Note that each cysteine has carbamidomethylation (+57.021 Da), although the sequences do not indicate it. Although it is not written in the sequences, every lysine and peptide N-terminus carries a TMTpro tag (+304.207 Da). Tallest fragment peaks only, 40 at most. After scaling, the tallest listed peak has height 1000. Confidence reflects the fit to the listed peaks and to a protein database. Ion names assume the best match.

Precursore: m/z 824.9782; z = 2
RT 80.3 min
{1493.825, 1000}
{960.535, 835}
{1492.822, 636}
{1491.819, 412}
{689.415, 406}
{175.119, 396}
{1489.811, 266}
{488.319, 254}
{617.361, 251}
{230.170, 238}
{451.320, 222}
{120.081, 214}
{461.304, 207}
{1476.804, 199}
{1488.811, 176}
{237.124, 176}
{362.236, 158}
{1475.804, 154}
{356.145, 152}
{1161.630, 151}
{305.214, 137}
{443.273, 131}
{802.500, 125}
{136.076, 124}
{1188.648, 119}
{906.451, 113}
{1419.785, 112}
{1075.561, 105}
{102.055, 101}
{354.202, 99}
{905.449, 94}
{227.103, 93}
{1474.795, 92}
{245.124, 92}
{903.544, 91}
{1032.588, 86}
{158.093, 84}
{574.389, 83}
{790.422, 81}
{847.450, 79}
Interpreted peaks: 102.055 -> E immonium, 158.093 -> y1-NH3, 175.119 -> y1, 245.124 -> y2-NH3, 305.214 -> whole tag, 362.236 -> b1, 461.304 -> b2, 488.319 -> y4, 574.389 -> b3, 617.361 -> y5, 689.415 -> b4, 802.500 -> b5, 847.450 -> y7, 903.544 -> b6, 960.535 -> y8, 1032.588 -> b7, 1075.561 -> y9, 1161.630 -> b8, 1188.648 -> y10
Peptide matches:
* GVLDLTEEILSR 99%
Modifications: only the fixed ones
Molecular formula: C66[13C]7H126N16[15N]2O24
Calculated monoisotopic mass: 1647.9368 Da
Explained intensity: 44%
Order not shown by the fragments: I9-S11

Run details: Species: Arabidopsis thaliana. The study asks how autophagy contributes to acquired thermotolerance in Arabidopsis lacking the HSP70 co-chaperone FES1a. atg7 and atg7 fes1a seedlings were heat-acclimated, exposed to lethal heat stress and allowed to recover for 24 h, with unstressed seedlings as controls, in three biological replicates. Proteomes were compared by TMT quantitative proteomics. Sample conditions: material: seedlings; medium: MS solid medium. The protein sample was treated with trypsin for digestion. Note that the data were acquired on Q Exactive HF with HCD fragmentation.